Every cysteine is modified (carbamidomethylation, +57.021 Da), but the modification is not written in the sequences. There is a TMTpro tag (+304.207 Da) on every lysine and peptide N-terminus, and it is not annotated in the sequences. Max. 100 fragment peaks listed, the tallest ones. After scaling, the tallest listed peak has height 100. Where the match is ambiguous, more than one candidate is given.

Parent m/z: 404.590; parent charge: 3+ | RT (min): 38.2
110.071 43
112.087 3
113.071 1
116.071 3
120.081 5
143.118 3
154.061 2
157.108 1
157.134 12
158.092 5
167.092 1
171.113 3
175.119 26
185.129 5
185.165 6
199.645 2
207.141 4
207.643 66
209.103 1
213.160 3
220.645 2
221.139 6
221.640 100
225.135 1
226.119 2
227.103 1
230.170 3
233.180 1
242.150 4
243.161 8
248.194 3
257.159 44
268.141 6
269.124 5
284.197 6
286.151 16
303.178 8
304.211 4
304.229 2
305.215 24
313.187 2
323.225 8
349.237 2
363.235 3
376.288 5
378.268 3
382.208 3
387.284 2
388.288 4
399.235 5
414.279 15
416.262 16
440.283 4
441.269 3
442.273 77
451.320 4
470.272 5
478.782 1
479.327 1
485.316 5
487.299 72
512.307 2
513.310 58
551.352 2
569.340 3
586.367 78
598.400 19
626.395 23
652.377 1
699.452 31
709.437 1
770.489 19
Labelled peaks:
| m/z | ion |
|---|---|
| 110.071 | imm(H) |
| 112.087 | imm(R-17) |
| 143.118 | int(VA-28) |
| 157.108 | y1-18 |
| 157.134 | int(AL-28) |
| 158.092 | y1-17 |
| 171.113 | int(VA) |
| 175.119 | y1 |
| 185.129 | int(AL) |
| 185.165 | int(LV-28) |
| 213.160 | int(LV) |
| 221.640 | b1^2+ |
| 242.150 | int(LQ) |
| 257.159 | b2^2+ |
| 284.197 | int(ALV) |
| 286.151 | y2-17 |
| 303.178 | y2 |
| 305.215 | intact tag |
| 313.187 | int(ALQ) |
| 363.235 | b4^2+ |
| 399.235 | y3-17 |
| 414.279 | a1 |
| 416.262 | y3 |
| 442.273 | b1 |
| 470.272 | y4-17 |
| 485.316 | a2 |
| 487.299 | y4 |
| 513.310 | b2 |
| 569.340 | y5-17 |
| 586.367 | y5 |
| 598.400 | a3 |
| 626.395 | b3 |
| 699.452 | y6 |
| 770.489 | y7 |
Potential peptides:
1) HALVALQR [99%]
Modified residues: only the fixed ones; Share of listed intensity explained: 81%; Cleavages seen: 7 of 7; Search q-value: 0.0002; Protein: cGMP-dependent 3',5'-cyclic phosphodiesterase (Pde2a, Q01062); Organism: Rattus norvegicus; Neutral mass: 1210.748 Da

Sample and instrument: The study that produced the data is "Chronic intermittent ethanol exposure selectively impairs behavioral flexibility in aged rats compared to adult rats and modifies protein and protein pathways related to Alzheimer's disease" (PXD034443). The sample comes from Rattus norvegicus. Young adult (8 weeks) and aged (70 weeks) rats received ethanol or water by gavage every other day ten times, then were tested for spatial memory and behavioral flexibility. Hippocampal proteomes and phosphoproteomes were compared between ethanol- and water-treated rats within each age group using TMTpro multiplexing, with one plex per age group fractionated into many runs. The sample: material: hippocampus; time: young adult (8 weeks old at start); tmt mix: ethanol gavage and water gavage rats; fraction: 11. Enzyme used for proteolysis: trypsin. Instrument of acquisition: Q Exactive HF.